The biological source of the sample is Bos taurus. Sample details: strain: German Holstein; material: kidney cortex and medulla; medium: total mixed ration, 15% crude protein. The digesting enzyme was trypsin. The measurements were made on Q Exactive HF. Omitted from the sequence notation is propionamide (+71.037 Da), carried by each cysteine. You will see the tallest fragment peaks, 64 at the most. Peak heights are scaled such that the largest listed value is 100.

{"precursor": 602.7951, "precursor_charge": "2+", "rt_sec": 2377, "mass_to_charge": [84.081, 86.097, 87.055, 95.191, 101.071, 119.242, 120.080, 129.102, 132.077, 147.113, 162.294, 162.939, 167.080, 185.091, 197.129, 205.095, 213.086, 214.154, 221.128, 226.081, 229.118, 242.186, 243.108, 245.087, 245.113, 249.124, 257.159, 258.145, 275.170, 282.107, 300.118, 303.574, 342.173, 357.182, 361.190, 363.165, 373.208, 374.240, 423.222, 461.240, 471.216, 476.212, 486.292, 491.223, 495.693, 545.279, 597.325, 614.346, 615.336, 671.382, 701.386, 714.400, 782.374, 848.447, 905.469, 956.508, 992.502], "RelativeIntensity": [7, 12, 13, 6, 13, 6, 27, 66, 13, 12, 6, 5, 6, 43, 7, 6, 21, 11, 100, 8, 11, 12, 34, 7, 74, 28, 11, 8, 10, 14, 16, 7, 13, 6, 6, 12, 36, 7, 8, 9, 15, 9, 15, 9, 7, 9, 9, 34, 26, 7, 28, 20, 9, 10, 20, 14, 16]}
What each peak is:
| m/z | ion |
|---|---|
| 84.081 | imm. K-NH3 |
| 101.071 | imm. Q |
| 120.080 | imm. F |
| 129.102 | y1-H2O+ |
| 147.113 | y1+ |
| 185.091 | a2+ |
| 213.086 | b2+ |
| 257.159 | y2-H2O+ |
| 258.145 | y2-NH3+ |
| 275.170 | y2+ |
| 282.107 | b3-H2O+ |
| 300.118 | b3+ |
| 374.240 | y3+ |
| 476.212 | internal PSGFS |
| 545.279 | y10++ |
| 597.325 | y5-NH3+ |
| 614.346 | y5+ |
| 701.386 | y6+ |
| 848.447 | y7+ |
| 905.469 | y8+ |
| 992.502 | y9+ |
Likeliest peptide: DPSGFSPE[Methyl]VQK
Reliability: high, 90%
PTMs: methylation on E8
Chemical formula: C53H81N13O19
Calculated mass: 1203.5772 Da
Mass error: -1.3 ppm
Cleavages seen: 9 of 10
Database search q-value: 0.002
Organism: Bos taurus
Neutral mass: 1203.576 Da